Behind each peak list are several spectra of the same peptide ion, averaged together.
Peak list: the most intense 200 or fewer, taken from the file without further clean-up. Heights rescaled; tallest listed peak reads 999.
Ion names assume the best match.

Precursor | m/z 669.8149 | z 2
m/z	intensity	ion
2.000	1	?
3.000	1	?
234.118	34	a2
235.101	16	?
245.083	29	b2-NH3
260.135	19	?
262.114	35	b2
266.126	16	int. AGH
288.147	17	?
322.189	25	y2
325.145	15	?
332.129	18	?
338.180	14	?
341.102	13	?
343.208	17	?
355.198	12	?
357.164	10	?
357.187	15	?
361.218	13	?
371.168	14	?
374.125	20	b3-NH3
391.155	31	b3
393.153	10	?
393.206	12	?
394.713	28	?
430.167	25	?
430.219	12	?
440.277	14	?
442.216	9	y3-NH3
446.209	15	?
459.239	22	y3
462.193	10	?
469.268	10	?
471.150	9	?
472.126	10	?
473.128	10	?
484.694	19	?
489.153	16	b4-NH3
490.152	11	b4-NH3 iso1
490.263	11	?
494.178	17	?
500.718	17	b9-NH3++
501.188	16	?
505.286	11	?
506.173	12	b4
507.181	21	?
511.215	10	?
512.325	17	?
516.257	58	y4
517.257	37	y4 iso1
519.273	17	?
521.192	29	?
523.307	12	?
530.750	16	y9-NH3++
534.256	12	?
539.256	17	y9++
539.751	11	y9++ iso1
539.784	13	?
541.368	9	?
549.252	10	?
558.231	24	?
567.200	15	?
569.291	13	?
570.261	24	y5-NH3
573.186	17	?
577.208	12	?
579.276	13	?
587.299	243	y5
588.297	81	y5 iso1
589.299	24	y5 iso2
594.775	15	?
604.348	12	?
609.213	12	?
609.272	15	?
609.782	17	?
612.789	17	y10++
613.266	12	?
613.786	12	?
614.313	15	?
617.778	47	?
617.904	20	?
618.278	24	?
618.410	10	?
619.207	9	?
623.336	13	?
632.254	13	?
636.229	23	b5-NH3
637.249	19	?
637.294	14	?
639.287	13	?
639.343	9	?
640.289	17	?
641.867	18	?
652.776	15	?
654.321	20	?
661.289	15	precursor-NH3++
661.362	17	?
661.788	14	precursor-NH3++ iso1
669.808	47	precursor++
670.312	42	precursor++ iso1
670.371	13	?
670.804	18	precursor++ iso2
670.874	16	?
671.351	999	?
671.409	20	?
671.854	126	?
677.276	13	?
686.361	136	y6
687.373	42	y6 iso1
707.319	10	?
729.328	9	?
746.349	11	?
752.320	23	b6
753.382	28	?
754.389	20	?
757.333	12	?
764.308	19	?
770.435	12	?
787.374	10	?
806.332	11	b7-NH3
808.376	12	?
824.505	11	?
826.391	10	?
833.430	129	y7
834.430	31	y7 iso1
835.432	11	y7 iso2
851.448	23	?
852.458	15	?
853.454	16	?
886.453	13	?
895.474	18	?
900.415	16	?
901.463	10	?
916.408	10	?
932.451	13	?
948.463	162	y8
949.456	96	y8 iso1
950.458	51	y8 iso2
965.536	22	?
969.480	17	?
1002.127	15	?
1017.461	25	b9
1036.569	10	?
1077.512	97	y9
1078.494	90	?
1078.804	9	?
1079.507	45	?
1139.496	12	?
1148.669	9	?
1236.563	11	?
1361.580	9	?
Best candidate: NFEDFVAGHFR (confident)
Calculated monoisotopic mass: 1337.6153 Da
Matched intensity: 39%
Bond coverage: 9 of 10

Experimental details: The origin of the sample is Zea mays. The peptide ions were fragmented by CID.